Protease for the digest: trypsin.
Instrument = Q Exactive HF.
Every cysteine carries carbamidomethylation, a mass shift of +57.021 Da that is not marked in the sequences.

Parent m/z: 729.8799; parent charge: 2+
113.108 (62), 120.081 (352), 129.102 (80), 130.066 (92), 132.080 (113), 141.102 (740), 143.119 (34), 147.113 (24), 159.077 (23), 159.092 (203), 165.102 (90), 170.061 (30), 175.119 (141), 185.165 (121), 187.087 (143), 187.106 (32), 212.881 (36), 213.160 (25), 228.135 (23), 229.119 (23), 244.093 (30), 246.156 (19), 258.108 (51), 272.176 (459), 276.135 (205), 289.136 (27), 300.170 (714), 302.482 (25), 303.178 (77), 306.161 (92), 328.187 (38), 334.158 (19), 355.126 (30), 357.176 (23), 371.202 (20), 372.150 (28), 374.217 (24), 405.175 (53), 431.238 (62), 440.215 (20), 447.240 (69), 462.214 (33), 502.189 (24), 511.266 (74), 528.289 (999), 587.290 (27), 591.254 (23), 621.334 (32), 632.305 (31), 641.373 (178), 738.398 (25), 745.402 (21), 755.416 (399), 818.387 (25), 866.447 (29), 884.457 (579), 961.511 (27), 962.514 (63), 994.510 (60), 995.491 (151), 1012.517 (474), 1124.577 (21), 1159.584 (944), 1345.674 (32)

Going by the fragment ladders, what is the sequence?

Precursor at m/z 729.8799 and 2+, hence neutral mass 1457.745 Da.

Reading from the C-terminal end, the y series starts at water plus a proton (19.018):
y1 175.119: +156.101 = R
y2 246.156: +71.037 = A
y3 303.178: +57.022 = G
y4 374.217: +71.039 = A
y5 431.238: +57.021 = G
y6 528.289: +97.051 = P
y7 641.373: +113.084 = L/I
y8 755.416: +114.043 = N
y9 884.457: +129.041 = E
y10 1012.517: +128.060 = Q
y11 1159.584: +147.067 = F
y12 1345.674: +186.090 = W
MH+ exceeds the last y ion by 113.08, corresponding to L/I

b series | from N-terminus | start H+ (1.007):
b2 300.170: +299.163 = a gap that could be L/I + W
b3 447.240: +147.070 = F
b 818.387: +371.147 = a stretch that the mass alone does not identify

Peptide: IWFQENLPGAGAR | calculated mass: 1457.742 Da. Telling L from I takes more than these masses.

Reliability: very strong, 99%
Fragment assignments: 120.081 (imm(F)) | 159.092 (imm(W)) | 175.119 (y1) | 228.135 (int(NL)) | 244.093 (int(EN)) | 246.156 (y2) | 258.108 (int(QE)) | 272.176 (a2) | 276.135 (int(FQ)) | 300.170 (b2) | 303.178 (y3) | 306.161 (int(WF-CO)) | 334.158 (int(WF)) | 357.176 (int(ENL)) | 372.150 (int(QEN)) | 374.217 (y4) | 405.175 (int(FQE)) | 431.238 (y5) | 447.240 (b3) | 462.214 (int(WFQ)) | 511.266 (y6-NH3) | 528.289 (y6) | 591.254 (int(WFQE)) | 641.373 (y7) | 755.416 (y8) | 818.387 (b6) | 866.447 (y9-H2O) | 884.457 (y9) | 994.510 (y10-H2O) | 995.491 (y10-NH3) | 1012.517 (y10) | 1159.584 (y11) | 1345.674 (y12)